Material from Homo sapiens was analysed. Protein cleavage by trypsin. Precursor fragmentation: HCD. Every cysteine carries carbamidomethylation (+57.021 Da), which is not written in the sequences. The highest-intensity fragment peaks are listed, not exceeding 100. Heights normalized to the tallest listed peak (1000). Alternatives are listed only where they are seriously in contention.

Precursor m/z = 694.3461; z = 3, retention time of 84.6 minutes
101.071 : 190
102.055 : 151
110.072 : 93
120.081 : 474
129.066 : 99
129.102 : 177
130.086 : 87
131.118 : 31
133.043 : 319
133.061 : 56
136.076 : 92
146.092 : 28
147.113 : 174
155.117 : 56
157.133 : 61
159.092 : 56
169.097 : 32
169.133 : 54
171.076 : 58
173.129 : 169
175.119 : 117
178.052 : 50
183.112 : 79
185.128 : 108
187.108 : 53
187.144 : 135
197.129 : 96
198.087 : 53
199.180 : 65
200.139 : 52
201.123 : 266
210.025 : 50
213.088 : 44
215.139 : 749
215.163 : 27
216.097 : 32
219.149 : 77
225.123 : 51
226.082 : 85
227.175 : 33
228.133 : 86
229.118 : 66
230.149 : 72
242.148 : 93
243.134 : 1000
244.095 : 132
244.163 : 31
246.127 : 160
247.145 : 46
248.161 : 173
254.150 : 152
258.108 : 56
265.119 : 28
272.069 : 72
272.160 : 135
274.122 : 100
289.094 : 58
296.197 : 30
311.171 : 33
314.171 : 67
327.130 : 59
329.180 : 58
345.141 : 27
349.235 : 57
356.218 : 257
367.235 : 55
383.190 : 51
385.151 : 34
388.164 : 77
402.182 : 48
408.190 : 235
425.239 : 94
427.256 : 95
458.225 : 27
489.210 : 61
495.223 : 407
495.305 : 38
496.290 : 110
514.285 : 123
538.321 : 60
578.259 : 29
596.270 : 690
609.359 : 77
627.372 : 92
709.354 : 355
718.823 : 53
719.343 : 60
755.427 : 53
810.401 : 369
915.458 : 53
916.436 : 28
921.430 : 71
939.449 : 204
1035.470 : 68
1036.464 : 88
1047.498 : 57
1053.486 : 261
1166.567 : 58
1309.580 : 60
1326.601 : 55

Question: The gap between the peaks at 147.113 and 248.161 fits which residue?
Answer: Measured gap 101.048 versus residue mass 101.048: a match to threonine (T).

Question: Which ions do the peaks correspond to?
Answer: 147.113 [y1]; 248.161 [y2]; 408.190 [y3]; 495.223 [y4]; 596.270 [y5]; 709.354 [y6]; 810.401 [y7]; 939.449 [y8]; 1053.486 [y9]; 1166.567 [y10]; 1326.601 [y11]; 243.134 [b2]; 356.218 [b3]; 427.256 [b4]; 514.285 [b5]; 627.372 [b6]; 755.427 [b7]; 915.458 [b8]; 129.102 [y1-H2O]; 130.086 [y1-NH3]; 230.149 [y2-H2O]; 578.259 [y5-H2O]; 921.430 [y8-H2O]; 1035.470 [y9-H2O]; 1036.464 [y9-NH3]; 1309.580 [y11-NH3]; 718.823 [y12-H2O++]; 225.123 [b2-H2O]; 609.359 [b6-H2O]; 215.139 [a2]; 157.133 [int LA-CO]; 173.129 [int SL-CO]; 183.112 [int SL-H2O]; 185.128 [int LA]; 200.139 [int LN-CO]; 201.123 [int SL]; 216.097 [int NE-CO]; 226.082 [int NE-H2O]; 228.133 [int LN]; 242.148 [int LQ]; 244.095 [int NE]; 246.127 [int CL-CO]; 254.150 [int LAS-H2O]; 272.160 [int LAS]; 274.122 [int CL]; 289.094 [int QC]; 311.171 [int SLQ-H2O]; 314.171 [int ELA]; 327.130 [int NET-H2O]; 329.180 [int SLQ]; 345.141 [int NET]; 388.164 [int CLN]; 402.182 [int LQC]; 458.225 [int LNET]; 489.210 [int SLQC]; 101.071 [Q immonium]; 102.055 [E immonium]; 133.043 [C(cam) immonium]

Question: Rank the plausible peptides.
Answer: LELASLQCLNETLTSCTK - high